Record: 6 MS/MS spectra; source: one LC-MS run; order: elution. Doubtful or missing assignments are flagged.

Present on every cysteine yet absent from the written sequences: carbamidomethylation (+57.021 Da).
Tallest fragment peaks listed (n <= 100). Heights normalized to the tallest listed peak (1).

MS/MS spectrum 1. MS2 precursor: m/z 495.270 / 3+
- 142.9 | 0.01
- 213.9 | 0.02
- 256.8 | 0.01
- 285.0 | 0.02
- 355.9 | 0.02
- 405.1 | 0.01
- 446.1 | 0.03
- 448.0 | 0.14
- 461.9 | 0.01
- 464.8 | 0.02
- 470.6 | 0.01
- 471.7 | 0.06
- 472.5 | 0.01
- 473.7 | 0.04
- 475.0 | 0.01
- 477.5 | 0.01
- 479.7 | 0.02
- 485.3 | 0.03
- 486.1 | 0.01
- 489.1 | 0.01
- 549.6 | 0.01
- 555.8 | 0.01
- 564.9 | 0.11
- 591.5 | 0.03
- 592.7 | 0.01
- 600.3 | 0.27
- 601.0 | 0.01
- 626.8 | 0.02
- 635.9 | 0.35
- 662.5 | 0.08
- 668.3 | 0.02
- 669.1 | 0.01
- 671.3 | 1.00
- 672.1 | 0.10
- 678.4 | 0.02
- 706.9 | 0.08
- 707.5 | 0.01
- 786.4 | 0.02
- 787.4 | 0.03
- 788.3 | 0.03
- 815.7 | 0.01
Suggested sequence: AAAAAAEMEKKPAPK (99%)
Ion assignments:
* 671.3 = y13++
* 635.9 = y12++
* 600.3 = y11++
* 448.0 = y13+++
* 564.9 = y10++
* 706.9 = y14++
* 471.7 = y14+++
* 285.0 = b4
* 213.9 = b3

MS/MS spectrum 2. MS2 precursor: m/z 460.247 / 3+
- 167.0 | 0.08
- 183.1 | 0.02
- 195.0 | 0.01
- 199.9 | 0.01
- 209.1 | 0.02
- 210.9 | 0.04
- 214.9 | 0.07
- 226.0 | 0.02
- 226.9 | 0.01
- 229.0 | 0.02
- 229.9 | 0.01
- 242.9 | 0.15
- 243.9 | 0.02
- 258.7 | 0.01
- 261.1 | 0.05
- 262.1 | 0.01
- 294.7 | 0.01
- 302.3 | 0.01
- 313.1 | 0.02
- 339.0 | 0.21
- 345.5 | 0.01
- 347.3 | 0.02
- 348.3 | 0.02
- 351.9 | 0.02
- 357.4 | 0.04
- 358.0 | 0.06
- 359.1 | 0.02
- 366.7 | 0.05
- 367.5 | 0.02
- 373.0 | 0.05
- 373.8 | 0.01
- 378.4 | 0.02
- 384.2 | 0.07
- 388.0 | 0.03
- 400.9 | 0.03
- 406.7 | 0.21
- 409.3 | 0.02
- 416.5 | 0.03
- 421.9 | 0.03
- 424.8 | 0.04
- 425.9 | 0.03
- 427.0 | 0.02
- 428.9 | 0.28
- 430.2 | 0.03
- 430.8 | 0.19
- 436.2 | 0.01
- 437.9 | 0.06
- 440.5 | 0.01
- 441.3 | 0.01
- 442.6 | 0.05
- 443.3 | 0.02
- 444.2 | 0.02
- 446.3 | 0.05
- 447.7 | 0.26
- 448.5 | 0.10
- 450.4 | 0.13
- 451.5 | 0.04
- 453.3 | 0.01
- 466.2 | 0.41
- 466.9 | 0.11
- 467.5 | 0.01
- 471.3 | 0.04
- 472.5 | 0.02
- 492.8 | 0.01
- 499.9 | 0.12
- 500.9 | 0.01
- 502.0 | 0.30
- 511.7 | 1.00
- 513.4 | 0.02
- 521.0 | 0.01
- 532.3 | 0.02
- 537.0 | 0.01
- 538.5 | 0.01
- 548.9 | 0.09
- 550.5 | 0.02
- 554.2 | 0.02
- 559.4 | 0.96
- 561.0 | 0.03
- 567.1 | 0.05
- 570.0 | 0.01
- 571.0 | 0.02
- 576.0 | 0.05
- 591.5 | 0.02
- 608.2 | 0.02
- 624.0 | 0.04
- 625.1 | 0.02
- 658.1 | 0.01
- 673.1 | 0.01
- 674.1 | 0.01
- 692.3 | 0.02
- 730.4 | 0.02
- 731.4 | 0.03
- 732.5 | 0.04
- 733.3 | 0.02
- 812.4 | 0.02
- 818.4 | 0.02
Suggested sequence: EVQPIPEDKPAR (80%); else none of these (20%)
Ion assignments:
* 511.7 = y9++
* 339.0 = b3-H2O
* 406.7 = y7++
* 576.0 = y10++
* 471.3 = y4
* 357.4 = b3
* 812.4 = y7

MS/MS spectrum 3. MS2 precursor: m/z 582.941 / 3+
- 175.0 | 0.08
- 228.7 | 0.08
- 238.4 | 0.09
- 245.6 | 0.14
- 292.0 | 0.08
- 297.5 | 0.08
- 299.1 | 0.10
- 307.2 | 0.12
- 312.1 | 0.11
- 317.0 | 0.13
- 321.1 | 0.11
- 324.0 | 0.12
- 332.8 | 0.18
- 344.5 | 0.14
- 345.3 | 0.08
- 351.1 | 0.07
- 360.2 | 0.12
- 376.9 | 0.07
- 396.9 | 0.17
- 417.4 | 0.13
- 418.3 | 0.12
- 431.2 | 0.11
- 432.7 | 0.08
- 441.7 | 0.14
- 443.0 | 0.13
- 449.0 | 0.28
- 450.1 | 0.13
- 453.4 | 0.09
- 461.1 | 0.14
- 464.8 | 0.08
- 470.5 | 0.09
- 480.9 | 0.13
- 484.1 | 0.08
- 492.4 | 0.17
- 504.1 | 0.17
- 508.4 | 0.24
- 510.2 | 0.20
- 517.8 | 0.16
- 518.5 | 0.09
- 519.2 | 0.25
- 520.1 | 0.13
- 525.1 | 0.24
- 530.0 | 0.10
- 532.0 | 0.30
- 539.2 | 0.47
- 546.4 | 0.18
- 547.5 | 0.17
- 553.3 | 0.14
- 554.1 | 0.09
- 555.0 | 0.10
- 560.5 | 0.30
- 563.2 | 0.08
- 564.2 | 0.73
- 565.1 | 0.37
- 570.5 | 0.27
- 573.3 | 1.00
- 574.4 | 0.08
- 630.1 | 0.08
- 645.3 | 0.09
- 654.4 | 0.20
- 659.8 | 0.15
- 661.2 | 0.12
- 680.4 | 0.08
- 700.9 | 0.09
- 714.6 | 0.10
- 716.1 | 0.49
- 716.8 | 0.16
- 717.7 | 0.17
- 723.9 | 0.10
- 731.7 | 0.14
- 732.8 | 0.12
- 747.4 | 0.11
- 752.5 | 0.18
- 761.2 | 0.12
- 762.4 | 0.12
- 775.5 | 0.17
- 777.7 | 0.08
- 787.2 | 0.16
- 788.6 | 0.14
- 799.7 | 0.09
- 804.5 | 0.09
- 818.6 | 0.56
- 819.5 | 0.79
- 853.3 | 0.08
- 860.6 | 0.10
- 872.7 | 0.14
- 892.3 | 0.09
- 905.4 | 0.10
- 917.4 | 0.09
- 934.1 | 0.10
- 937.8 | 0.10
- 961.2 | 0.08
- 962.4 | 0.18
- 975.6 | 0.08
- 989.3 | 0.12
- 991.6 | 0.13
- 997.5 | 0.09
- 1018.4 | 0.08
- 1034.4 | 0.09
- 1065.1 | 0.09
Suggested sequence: GGGSEDRQPMQDAASLK (90%)
Ion assignments:
* 564.2 = y16+++
* 508.4 = b10++
* 787.2 = b8
* 788.6 = y14++
* 480.9 = y9++
* 443.0 = b9++
* 700.9 = b14++
* 630.1 = b12++
* 680.4 = y12++

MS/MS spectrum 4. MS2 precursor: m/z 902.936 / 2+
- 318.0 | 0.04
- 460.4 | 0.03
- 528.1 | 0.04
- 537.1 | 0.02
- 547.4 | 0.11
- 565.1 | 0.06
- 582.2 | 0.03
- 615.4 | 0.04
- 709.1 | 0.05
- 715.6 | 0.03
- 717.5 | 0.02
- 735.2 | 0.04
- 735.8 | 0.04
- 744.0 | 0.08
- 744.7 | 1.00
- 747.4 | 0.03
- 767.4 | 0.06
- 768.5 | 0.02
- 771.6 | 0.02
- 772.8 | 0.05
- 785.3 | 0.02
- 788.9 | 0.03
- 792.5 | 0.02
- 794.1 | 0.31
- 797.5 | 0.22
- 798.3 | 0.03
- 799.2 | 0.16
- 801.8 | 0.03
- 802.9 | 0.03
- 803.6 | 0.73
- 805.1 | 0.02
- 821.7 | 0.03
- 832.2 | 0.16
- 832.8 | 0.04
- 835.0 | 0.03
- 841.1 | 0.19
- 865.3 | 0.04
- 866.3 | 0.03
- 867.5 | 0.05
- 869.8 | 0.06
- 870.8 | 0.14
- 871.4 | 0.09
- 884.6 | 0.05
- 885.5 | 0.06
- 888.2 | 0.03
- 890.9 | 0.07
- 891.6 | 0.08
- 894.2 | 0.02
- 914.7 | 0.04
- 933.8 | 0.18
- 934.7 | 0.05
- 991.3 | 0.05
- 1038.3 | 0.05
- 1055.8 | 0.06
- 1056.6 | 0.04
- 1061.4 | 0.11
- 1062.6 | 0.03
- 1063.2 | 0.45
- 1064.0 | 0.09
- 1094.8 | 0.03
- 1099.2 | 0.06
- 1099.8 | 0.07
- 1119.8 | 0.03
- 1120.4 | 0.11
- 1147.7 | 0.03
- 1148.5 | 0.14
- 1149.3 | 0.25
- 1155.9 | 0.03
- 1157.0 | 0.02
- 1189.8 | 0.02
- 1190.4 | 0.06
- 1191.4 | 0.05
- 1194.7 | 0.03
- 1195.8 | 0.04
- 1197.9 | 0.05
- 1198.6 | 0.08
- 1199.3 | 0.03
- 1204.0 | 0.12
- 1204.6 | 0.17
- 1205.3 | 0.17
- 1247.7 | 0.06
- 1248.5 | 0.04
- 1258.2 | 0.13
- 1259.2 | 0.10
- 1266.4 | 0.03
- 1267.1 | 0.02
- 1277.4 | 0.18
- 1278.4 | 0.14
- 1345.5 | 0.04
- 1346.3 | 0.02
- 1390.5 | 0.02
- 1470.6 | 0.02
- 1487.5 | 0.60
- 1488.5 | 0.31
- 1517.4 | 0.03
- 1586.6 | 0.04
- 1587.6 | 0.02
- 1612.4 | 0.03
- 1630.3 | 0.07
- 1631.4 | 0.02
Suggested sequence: AM[+15.9949]VPLSEM[+15.9949]FGYSTAIR (99%)
Ion assignments:
* 744.7 = y13++
* 1487.5 = y13
* 1488.5 = y13 13C
* 794.1 = y14++
* 1277.4 = y11
* 1278.4 = y11 13C
* 1258.2 = b11
* 1061.4 = y9
* 547.4 = y5
* 1259.2 = b11 13C
* 767.4 = y7
* 1190.4 = y10
* 1038.3 = b9
* 1191.4 = y10 13C
* 528.1 = b5
* 1586.6 = y14
* 1345.5 = b12
* 615.4 = b6
* 318.0 = b3
* 1062.6 = y9 13C
* 768.5 = y7 13C
* 1587.6 = y14 13C
* 1390.5 = y12
* 1470.6 = y13-NH3

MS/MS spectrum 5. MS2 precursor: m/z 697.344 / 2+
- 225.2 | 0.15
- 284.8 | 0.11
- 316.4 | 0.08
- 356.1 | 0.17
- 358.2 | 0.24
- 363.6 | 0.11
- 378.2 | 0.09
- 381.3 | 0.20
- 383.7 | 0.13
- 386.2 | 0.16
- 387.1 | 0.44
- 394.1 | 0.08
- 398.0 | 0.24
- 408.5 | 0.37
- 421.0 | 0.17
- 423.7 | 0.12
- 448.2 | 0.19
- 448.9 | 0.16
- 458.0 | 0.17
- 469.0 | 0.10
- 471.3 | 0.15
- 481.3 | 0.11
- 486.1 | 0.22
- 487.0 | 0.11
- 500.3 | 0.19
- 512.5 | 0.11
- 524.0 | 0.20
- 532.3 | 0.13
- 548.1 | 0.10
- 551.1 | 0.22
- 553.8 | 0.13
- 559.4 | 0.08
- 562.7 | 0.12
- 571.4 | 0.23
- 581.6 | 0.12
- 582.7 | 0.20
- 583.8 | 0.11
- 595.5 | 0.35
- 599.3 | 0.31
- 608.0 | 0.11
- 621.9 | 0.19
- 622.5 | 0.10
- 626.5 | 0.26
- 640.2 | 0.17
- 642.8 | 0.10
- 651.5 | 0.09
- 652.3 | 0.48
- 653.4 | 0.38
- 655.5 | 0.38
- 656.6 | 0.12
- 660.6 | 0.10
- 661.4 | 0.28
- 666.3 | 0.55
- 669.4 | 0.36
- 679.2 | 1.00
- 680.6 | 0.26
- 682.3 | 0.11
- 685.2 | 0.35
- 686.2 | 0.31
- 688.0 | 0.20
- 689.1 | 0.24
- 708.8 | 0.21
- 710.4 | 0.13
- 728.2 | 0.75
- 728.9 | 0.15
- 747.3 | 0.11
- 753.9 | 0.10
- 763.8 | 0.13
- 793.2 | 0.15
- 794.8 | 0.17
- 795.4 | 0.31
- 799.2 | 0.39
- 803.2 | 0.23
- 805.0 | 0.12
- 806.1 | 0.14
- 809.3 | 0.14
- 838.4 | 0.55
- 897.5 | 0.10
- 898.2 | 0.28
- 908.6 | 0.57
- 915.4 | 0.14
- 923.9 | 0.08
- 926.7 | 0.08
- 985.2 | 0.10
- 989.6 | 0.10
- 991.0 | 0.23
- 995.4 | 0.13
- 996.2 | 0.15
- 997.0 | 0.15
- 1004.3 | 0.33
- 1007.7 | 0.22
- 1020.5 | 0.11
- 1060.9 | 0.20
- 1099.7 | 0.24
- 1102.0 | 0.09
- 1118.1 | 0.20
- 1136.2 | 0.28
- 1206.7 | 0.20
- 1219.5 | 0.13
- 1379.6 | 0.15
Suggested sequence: WAEVLEADAFSR (99%)
Ion assignments:
* 728.2 = b6
* 908.6 = y8
* 666.3 = y6
* 387.1 = b3
* 799.2 = b7
* 595.5 = y5 or y11-H2O++
* 795.4 = y7
* 599.3 = b5
* 571.4 = a5
* 486.1 = b4
* 1219.5 = b11
* 559.4 = y10-H2O++

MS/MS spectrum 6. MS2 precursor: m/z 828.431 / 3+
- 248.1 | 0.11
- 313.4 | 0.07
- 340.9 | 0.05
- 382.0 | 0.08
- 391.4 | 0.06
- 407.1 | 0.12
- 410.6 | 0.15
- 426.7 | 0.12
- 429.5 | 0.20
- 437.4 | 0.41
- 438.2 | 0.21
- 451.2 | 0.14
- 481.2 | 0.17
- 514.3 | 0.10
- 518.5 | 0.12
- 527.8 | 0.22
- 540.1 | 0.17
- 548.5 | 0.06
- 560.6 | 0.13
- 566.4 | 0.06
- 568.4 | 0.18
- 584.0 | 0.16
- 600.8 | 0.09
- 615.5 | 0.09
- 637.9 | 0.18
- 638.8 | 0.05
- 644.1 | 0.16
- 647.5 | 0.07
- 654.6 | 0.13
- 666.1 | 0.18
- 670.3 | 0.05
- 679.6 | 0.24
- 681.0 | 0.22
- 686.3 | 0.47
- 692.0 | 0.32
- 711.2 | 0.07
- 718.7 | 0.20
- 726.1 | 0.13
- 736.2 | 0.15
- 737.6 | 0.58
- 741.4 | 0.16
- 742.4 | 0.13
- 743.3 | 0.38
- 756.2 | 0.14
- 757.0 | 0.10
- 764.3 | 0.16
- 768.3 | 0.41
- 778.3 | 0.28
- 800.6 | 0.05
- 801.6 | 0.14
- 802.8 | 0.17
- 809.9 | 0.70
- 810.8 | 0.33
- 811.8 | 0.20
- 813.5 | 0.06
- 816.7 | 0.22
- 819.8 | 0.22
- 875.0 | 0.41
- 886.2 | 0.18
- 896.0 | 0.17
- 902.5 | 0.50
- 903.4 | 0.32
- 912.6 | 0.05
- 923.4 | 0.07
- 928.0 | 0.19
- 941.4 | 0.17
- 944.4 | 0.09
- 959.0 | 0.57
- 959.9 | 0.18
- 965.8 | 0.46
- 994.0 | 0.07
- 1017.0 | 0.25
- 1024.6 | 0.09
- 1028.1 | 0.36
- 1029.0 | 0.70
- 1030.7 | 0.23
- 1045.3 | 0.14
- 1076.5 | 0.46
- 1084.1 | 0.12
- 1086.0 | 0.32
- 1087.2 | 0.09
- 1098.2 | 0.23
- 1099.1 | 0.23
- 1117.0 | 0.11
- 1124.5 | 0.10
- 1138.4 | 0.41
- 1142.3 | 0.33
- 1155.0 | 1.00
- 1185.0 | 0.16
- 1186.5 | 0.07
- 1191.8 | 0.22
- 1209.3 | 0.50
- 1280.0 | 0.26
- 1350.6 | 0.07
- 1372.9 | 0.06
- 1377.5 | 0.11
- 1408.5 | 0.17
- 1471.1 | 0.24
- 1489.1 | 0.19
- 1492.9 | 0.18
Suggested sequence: SIIIPSVSFEDTTVEDAIDYLR (90%)
Ion assignments:
* 1155.0 = b21++
* 1029.0 = y18++
* 809.9 = b15++
* 1142.3 = y20++
* 1086.0 = y19++
* 1017.0 = b19++
* 679.6 = y5
* 451.2 = y3
* 944.4 = b9
* 566.4 = y4
* 548.5 = y4-H2O

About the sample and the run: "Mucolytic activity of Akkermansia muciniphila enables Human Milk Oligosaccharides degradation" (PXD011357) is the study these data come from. Species of origin: Akkermansia muciniphila ATCC BAA-835. Recorded for this sample: strain: Muc T (ATCC BAA-835); material: cells; genotype: wild type; medium: basal medium with 0.5% purified mucin; time: 15 h. The protein sample was treated with trypsin for digestion. Instrument: LTQ Orbitrap; fragmentation: CID. Fragment tolerance: 0.5 m/z.